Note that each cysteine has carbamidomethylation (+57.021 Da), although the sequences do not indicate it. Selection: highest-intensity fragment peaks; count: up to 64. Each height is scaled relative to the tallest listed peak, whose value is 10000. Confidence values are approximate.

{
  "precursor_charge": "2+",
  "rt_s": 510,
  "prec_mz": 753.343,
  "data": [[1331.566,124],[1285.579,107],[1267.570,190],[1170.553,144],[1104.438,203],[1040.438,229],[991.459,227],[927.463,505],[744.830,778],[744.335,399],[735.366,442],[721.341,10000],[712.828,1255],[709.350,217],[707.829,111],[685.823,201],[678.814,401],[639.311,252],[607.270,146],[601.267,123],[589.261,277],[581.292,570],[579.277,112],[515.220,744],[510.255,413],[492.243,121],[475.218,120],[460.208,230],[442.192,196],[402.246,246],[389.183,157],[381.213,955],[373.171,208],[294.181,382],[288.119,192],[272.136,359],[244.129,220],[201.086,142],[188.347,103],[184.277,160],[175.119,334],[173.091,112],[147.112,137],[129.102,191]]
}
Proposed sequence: RDQDNM(+15.99)QAELNR
Estimated confidence: 90%
Molecular formula: C57H96N22O24S
Calculated mass: 1504.6689 Da
Share of listed intensity explained: 64%
Backbone bonds with an ion: 4 of 11
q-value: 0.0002
Precursor neutral mass: 1504.671 Da
Stretches of unproven order: R1-D2, Q3-D4, N5-E9, L10-N11
Peak assignments: 721.341 precursor-64^2, 744.830 precursor-17^2, 515.220 b4, 927.463 y8-64, 744.335 precursor-18^2, 272.136 b2, 175.119 y1, 402.246 y3, 1040.438 b9-64, 991.459 y8, 1104.438 b9, 1267.570 b11-64, 1170.553 y10-64, 1331.566 b11, 1285.579 y11-64

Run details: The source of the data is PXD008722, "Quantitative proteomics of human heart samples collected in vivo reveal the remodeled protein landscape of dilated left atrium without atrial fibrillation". The sample derives from Homo sapiens. Sample conditions: material: right atrium biopsy; clinical group: mitral valve regurgitation; fraction: 8. Digested with trypsin. The instrument was Q Exactive, and the fragmentation method was HCD.